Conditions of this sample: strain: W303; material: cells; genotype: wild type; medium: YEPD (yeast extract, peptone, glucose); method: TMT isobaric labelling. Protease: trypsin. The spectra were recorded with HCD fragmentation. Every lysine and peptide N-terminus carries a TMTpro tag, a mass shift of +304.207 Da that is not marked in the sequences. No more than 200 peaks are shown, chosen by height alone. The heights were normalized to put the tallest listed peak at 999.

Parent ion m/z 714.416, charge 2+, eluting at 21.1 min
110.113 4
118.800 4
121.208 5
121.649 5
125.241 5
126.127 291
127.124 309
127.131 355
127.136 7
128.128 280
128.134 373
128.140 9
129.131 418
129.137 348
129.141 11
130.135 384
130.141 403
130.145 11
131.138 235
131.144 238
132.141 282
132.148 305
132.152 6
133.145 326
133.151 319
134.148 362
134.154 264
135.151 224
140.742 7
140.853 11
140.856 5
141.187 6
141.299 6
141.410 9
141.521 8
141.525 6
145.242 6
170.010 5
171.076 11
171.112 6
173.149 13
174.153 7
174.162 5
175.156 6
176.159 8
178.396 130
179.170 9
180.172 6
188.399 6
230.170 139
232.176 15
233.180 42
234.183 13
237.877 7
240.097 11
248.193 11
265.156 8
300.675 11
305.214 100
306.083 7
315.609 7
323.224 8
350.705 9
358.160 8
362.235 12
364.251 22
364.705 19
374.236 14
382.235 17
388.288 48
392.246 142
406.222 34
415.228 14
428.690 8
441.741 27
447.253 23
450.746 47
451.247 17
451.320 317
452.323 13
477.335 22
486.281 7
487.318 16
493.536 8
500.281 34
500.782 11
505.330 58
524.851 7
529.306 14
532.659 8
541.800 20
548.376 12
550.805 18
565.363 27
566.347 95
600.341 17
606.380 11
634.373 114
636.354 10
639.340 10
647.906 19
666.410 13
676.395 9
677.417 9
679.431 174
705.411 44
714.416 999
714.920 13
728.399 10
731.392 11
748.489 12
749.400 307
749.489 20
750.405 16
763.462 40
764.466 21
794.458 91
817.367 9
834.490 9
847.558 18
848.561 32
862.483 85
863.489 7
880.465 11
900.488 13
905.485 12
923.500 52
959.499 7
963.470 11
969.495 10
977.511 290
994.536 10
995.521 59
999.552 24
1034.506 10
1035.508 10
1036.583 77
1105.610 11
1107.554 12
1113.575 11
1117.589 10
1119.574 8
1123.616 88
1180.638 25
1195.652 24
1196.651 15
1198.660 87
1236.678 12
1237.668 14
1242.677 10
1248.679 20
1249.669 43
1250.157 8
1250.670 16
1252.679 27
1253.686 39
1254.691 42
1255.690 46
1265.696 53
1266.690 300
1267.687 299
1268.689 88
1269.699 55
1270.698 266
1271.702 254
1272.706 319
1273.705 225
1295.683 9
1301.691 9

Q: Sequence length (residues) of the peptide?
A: Its length is 7 residues.

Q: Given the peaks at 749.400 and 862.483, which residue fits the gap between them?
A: The observed gap, 113.083, agrees with the residue mass of leucine or isoleucine (L/I), 113.084.

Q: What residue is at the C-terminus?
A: K (lysine).

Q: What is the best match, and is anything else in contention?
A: SLEDLDK, 90% or SIEDIDK, 5%

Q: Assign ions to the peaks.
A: y1 (451.320) | y2 (566.347) | y3 (679.431) | y4 (794.458) | y5 (923.500) | y6 (1036.583) | b1 (392.246) | b2 (505.330) | b3 (634.373) | b4 (749.400) | b5 (862.483) | b6 (977.511) | y5-H2O (905.485) | b2-H2O (487.318) | b4-H2O (731.392) | b6-H2O (959.499) | a1 (364.251) | a2 (477.335) | a3 (606.380) | a5 (834.490) | p-H2O 2+ (705.411) | p 2+ (714.416) | internal LED (358.160) | intact tag (305.214) | reporter ion (126.127) | reporter ion (127.124) | reporter ion (127.131) | reporter ion (127.136) | reporter ion (128.128) | reporter ion (128.134) | reporter ion (128.140) | reporter ion (129.131) | reporter ion (129.137) | reporter ion (129.141) | reporter ion (130.135) | reporter ion (130.141) | reporter ion (130.145) | reporter ion (131.138) | reporter ion (131.144) | reporter ion (132.141) | reporter ion (132.148) | reporter ion (132.152) | reporter ion (133.145) | reporter ion (133.151) | reporter ion (134.148) | reporter ion (134.154) | reporter ion (135.151) | y1 isotope (452.323) | p 2+ isotope (714.920) | b4 isotope (750.405) | b5 isotope (863.489)

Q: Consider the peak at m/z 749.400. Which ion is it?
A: At m/z 749.400: b4, corresponding to the first 4 residues (SLED), charge 1+.

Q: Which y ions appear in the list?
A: y1, y2, y3, y4, y5 and y6.

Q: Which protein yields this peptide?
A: RNA annealing protein YRA1 (YRA1, Q12159), residues 211 to 217; number of other genes with the same peptide: 1.

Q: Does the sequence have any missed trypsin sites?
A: Zero.